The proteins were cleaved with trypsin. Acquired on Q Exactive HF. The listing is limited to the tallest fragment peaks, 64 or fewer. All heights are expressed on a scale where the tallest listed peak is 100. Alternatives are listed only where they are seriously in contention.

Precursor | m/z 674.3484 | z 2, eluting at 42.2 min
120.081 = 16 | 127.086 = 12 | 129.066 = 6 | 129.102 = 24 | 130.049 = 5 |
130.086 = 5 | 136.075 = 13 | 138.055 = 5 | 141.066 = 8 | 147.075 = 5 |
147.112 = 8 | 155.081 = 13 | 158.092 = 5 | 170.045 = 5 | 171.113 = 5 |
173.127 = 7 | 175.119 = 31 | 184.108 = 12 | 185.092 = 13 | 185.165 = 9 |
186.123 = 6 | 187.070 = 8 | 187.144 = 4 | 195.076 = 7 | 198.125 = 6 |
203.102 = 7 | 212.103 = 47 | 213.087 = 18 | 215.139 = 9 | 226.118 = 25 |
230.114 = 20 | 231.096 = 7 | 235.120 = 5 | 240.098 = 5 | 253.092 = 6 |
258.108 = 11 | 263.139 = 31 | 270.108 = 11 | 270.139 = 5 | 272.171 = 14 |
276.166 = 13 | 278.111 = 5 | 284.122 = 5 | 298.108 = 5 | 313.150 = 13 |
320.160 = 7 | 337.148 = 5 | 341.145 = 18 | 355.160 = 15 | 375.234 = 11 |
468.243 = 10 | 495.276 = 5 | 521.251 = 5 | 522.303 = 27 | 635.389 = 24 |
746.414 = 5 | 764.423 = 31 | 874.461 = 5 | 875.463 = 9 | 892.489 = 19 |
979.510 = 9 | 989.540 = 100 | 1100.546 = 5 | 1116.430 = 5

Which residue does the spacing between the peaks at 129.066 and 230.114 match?
Taking the difference yields 101.048, in agreement with threonine (T), residue mass 101.048.

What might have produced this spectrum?
AGTEPQELFVTR
Estimated confidence: very strong
Next best: none found

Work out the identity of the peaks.
120.081 = immonium F | 129.066 = b(2) | 158.092 = y(1)-NH3 | 175.119 = y(1) | 198.125 = internal PQ-CO | 203.102 = internal TE-CO | 212.103 = b(3)-H2O | 213.087 = internal TE-H2O | 226.118 = internal PQ | 230.114 = b(3) | 231.096 = internal TE | 240.098 = internal QE-H2O | 258.108 = internal QE | 276.166 = y(2) | 337.148 = internal EPQ-H2O | 341.145 = b(4)-H2O | 355.160 = internal EPQ | 375.234 = y(3) | 468.243 = internal PQEL | 495.276 = y(8)++ | 522.303 = y(4) | 635.389 = y(5) | 746.414 = y(6)-H2O | 764.423 = y(6) | 875.463 = y(7)-NH3 | 892.489 = y(7) | 989.540 = y(8)

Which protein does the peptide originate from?
Uncharacterized glycosidase Rv0584 (IFM46972_03901, A0A8H3NI48, Aspergillus udagawae), residues 240 to 251 (other genes whose proteins hold it: 5).